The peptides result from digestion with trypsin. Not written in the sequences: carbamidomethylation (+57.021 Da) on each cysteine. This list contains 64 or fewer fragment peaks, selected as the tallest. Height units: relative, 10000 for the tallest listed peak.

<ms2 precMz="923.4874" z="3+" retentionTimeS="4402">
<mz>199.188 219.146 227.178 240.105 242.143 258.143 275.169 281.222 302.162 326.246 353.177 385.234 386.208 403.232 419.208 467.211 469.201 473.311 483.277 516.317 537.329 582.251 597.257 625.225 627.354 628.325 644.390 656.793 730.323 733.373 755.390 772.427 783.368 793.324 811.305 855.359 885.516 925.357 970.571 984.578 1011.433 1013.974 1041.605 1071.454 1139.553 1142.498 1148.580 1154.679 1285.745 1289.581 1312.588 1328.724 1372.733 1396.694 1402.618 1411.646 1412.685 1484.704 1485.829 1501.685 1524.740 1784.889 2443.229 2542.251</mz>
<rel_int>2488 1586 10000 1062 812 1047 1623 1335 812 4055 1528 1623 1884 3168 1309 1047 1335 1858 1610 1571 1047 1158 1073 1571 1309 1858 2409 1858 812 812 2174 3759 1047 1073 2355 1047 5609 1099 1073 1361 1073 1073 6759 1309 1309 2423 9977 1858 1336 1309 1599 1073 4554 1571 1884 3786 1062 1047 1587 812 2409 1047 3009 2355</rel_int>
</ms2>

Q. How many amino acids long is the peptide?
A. It has 24 residues.

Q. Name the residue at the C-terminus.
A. Lysine, written K.

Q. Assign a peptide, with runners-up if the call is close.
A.
1. LLVFPMDGSHWLSMLGVIQQLQQK (0.99)

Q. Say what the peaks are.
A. 199.188 (a2); 227.178 (b2); 258.143 (y2-NH3); 275.169 (y2); 326.246 (b3); 386.208 (y3-NH3); 403.232 (y3); 473.311 (b4); 516.317 (y4); 627.354 (y5-NH3); 644.390 (y5); 733.373 (b13-H2O(2+)); 755.390 (y6-NH3); 772.427 (y6); 885.516 (y7); 984.578 (y8); 1041.605 (y9); 1139.553 (y20-H2O(2+)); 1148.580 (y20(2+)); 1154.679 (y10); 1285.745 (y11); 1372.733 (y12); 1396.694 (b12); 1485.829 (y13); 1784.889 (b16); 2443.229 (y21); 2542.251 (y22)